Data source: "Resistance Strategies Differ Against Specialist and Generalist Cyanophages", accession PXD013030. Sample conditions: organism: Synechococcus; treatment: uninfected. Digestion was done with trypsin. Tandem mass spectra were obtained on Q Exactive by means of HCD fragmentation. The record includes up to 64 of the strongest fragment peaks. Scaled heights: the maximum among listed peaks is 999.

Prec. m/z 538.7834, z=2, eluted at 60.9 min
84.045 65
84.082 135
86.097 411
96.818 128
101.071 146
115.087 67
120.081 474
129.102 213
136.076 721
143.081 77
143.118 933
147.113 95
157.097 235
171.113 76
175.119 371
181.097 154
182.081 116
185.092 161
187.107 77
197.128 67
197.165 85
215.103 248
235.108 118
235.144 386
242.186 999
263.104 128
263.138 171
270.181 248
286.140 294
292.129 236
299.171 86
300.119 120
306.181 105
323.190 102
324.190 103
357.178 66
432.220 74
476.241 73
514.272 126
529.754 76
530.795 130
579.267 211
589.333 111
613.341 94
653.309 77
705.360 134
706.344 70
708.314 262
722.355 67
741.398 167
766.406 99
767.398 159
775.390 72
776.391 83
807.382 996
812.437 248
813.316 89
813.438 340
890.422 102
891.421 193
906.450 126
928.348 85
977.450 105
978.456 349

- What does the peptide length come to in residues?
  Number of residues: 9.

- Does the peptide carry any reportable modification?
  Yes, report carbamidomethylation on the N-terminus.

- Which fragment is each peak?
  y1+ at 175.119, y5+ at 579.267, y6+ at 708.314, y7+ at 807.382, y8+ at 906.450, b1+ at 171.113, b2+ at 270.181, a1+ at 143.118, a2+ at 242.186, immonium E-H2O at 84.045, immonium L/I at 86.097

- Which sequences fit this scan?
  (cam)-LVVETSTDR
P(correct): 85%

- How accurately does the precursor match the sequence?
  Using the theoretical m/z of 538.7828, one obtains an error of +1.2 ppm.

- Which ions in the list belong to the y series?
  y1, y5, y6, y7 and y8.